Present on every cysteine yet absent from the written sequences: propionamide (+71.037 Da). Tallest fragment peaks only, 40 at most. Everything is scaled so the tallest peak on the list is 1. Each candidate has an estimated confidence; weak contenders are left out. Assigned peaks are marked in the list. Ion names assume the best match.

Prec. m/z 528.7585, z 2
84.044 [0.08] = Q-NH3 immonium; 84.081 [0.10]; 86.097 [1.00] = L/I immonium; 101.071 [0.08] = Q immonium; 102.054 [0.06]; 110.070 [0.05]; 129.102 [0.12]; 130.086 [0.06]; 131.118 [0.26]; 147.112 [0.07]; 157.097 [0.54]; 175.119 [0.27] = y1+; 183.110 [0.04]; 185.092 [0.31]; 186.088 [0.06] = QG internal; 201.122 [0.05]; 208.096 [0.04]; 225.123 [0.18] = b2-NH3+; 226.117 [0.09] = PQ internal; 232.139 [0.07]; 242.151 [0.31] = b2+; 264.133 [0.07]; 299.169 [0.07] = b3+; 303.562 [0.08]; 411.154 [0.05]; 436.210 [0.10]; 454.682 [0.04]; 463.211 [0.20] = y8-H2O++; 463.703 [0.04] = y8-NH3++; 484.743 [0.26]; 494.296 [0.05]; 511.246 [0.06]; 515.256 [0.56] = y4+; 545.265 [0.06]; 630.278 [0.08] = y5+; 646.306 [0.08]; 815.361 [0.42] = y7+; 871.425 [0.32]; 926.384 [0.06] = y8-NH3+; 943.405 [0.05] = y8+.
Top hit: IQGQDPQDR - firm, 99%
Modifications: none
Formula: C42H69N15O17
Calculated mass: 1055.4996 Da
Matched intensity: 55%
Protein: C-type mannose receptor 2 (MRC2, A0A3Q1M5H7)
Residues: 985-993
Measured neutral mass: 1055.502 Da

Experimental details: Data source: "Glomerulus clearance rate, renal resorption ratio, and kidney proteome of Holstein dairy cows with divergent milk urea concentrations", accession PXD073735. Sampled organism(s): Bos taurus. The sample: strain: German Holstein; material: kidney cortex and medulla; medium: total mixed ration, 15% crude protein. Proteins were cut into peptides with trypsin. The instrument was Q Exactive HF.